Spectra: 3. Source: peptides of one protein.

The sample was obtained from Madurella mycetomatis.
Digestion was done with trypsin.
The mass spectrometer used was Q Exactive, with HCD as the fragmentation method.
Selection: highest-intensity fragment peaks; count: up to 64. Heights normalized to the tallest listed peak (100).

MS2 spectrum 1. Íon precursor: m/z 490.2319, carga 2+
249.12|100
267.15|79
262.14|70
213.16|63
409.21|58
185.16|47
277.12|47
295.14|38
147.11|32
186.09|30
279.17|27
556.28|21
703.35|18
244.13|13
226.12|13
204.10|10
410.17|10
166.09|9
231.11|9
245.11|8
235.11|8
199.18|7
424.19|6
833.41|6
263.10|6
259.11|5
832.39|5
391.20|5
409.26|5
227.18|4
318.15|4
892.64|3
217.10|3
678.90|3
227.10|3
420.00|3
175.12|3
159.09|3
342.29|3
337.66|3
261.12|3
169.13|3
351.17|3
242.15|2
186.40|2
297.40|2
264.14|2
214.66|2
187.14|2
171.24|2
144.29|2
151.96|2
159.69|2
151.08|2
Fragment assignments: y1 at 147.11; y2 at 262.14; y3 at 409.21; y4 at 556.28; y5 at 703.35; y6 at 832.39; b2 at 277.12; b3 at 424.19; y2-H2O at 244.13; y2-NH3 at 245.11; y3-H2O at 391.20; b2-H2O at 259.11; a2 at 249.12; internal FD-CO at 235.11; internal FD at 263.10; internal FF-CO at 267.15; internal FF at 295.14; internal FFD at 410.17
Proposed peptides:
- FEFFFDK, confident

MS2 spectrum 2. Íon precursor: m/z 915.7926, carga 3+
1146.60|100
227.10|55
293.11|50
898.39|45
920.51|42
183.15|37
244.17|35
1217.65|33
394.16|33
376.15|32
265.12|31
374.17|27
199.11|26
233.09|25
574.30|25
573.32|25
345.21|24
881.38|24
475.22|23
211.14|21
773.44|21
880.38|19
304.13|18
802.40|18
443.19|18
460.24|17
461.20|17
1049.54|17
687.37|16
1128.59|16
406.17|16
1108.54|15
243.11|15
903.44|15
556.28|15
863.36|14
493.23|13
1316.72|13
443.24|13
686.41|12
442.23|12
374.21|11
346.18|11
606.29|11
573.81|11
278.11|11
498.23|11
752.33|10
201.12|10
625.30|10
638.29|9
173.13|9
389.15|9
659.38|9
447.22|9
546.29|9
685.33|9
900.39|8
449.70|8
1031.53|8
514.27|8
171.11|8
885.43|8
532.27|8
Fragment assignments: y2 at 244.17; y3 at 345.21; y4 at 460.24; y5 at 573.32; y6 at 686.41; y7 at 773.44; y8 at 920.51; y9 at 1049.54; y10 at 1146.60; y10(2+) at 573.81; y11 at 1217.65; y12 at 1316.72; b2 at 293.11; b3 at 394.16; b4 at 493.23; b7 at 898.39; b9 at 1108.54; y4-H2O at 442.23; y10-H2O at 1128.59; b3-H2O at 376.15; b4-H2O at 475.22; b5-H2O at 638.29; b6-H2O at 752.33; b7-H2O at 880.38; b7-NH3 at 881.38; a2 at 265.12; internal AV at 171.11; internal TV-CO at 173.13; internal PI-CO at 183.15; internal TP at 199.11; internal TV at 201.12; internal PI at 211.14; internal PE at 227.10; internal NQ at 243.11; internal YN at 278.11; internal PEF at 374.17; internal PIY at 374.21; internal YNQ at 406.17; internal PIYSA at 532.27; internal PEFSLL at 687.37
Proposed peptides:
- YETVYNQPIYSAVAPEFSLLDTPK, confident

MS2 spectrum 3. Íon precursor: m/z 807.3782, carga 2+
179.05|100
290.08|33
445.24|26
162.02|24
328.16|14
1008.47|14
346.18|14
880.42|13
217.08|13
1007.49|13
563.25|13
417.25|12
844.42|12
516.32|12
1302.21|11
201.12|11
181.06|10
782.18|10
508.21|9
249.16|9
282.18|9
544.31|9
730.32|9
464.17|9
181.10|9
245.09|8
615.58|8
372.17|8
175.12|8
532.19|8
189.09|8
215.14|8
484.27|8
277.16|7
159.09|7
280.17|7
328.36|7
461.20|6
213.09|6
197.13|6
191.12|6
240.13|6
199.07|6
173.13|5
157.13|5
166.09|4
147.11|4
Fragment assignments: y1 at 179.05; y4 at 508.21; b2 at 197.13; b4 at 445.24; b5 at 544.31; b9 at 844.42; b10 at 1007.49; y2-H2O at 290.08; b3-H2O at 280.17; a4 at 417.25; a5 at 516.32; internal PTF-H2O at 328.16; internal PTF at 346.18
Proposed peptides:
- VPTFVGADGYVLSEC[Carbamidomethyl], confident

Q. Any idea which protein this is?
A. Elongation factor 1-gamma 1 (MMYC01_204766, A0A175W7C5).

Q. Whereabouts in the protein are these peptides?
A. VPTFVGADGYVLSEC (52-66), FEFFFDK (170-176), YETVYNQPIYSAVAPEFSLLDTPK (189-212).

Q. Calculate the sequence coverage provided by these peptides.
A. The covered part amounts to 46 of 407 residues (11%).